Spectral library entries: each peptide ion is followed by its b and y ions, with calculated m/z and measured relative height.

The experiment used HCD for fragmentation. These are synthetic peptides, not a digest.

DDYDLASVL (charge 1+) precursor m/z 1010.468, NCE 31
231.061	16	b(2)
394.124	46	b(3)
509.151	100	b(4)
622.235	36	b(5)
693.273	19	b(6)
780.305	11	b(7)

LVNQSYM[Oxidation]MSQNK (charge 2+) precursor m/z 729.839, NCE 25
147.113	9	y(1)
213.160	39	b(2)
261.156	18	y(2)
327.203	22	b(3)
389.214	11	y(3)
455.261	11	b(4)
476.246	28	y(4)
542.293	10	b(5)
566.742	5	y(9)^2
607.287	22	y(5)
623.763	100	y(10)^2
673.297	12	y(11)^2
705.357	3	b(6)
754.322	24	y(6)
852.392	4	b(7)
917.386	51	y(7)
983.432	4	b(8)
1004.418	88	y(8)
1132.476	30	y(9)
1246.519	70	y(10)

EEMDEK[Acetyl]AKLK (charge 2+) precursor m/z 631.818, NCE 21
147.113	45	y(1)
259.092	55	b(2)
260.197	61	y(2)
388.292	23	y(3)
459.329	11	y(4)
502.776	100	y(8)^2
505.160	16	b(4)
567.297	39	y(9)^2
629.434	17	y(5)
758.477	44	y(6)
873.504	46	y(7)
1003.440	10	b(8)
1004.544	46	y(8)
1116.524	51	b(9)

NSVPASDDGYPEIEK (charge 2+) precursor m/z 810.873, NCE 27
147.113	1	y(1)
202.082	16	b(2)
276.155	2	y(2)
301.151	36	b(3)
389.239	2	y(3)
469.241	1	b(5)
615.335	18	y(5)
660.801	97	y(12)^2
710.336	12	y(13)^2
778.398	2	y(6)
835.420	9	y(7)
950.447	6	y(8)
1065.474	4	y(9)
1152.505	12	y(10)
1223.543	6	y(11)
1320.595	100	y(12)
1419.664	1	y(13)

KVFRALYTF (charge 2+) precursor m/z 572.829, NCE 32
166.086	64	y(1)
228.171	7	b(2)
267.134	72	y(2)
301.692	1	b(5)^2
358.234	13	b(6)^2
430.197	5	y(3)
439.766	19	b(7)^2
490.290	21	b(8)^2
531.340	8	b(4)
602.377	9	b(5)
715.461	46	b(6)
770.420	10	y(6)
878.525	83	b(7)
917.488	100	y(7)
979.572	24	b(8)
1016.556	72	y(8)

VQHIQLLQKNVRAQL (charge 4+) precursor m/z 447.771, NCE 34
132.102	29	y(1)
228.134	11	b(2)
239.642	2	b(4)^2
260.160	3	y(2)
303.672	12	b(5)^2
331.198	2	y(3)
360.214	5	b(6)^2
365.193	80	b(3)
414.756	15	y(7)^2
434.594	2	b(11)^3
478.277	24	b(4)
478.785	9	y(8)^2
486.628	2	b(12)^3
487.299	32	y(4)
510.307	3	b(13)^3
520.983	11	y(13)^3
535.327	20	y(9)^2
552.993	10	b(14)^3
586.367	56	y(5)
591.870	20	y(10)^2
601.854	2	b(10)^2
606.336	30	b(5)
651.388	4	b(11)^2
655.899	15	y(11)^2
700.410	100	y(6)
712.441	18	y(12)^2
719.420	27	b(6)
780.970	2	y(13)^2
828.505	50	y(7)
832.504	5	b(7)
956.564	28	y(8)
960.562	2	b(8)
1069.648	10	y(9)
1182.732	3	y(10)